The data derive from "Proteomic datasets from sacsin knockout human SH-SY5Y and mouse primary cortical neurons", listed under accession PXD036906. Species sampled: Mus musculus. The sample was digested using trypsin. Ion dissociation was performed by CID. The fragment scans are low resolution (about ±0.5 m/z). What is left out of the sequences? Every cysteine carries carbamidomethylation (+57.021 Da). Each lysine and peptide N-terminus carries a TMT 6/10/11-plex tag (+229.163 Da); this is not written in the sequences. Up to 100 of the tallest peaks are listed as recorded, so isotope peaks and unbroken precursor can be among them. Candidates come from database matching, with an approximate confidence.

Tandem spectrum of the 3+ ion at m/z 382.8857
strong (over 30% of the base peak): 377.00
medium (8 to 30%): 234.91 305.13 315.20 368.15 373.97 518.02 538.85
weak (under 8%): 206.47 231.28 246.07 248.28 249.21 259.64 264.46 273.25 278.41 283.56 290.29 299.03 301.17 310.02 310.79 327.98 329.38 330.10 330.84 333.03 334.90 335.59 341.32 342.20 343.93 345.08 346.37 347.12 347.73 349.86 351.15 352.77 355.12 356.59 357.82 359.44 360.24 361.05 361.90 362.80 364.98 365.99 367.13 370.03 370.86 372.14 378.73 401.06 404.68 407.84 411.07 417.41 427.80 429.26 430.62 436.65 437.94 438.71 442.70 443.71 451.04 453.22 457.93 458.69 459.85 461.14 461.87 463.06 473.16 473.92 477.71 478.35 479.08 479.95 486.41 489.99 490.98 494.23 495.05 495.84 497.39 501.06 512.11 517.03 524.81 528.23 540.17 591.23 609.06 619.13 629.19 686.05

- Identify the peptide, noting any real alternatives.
  AQVTGQSAR - probable, 95%

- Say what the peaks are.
  377.00 is precursor-H2O³⁺, 315.20 is b4²⁺, 518.02 is y5, 461.14 is y4, 333.03 is y3, 528.23 is b3, 629.19 is b4, 429.26 is b2

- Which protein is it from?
  Glycine--tRNA ligase (Gars1, Q9CZD3), residues 370 to 378.

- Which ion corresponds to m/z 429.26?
  The ion at m/z 429.26 is b2, corresponding to the first 2 residues (AQ), charge 1+.

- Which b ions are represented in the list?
  b2, b3 and b4.

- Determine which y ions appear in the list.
  y3, y4 and y5.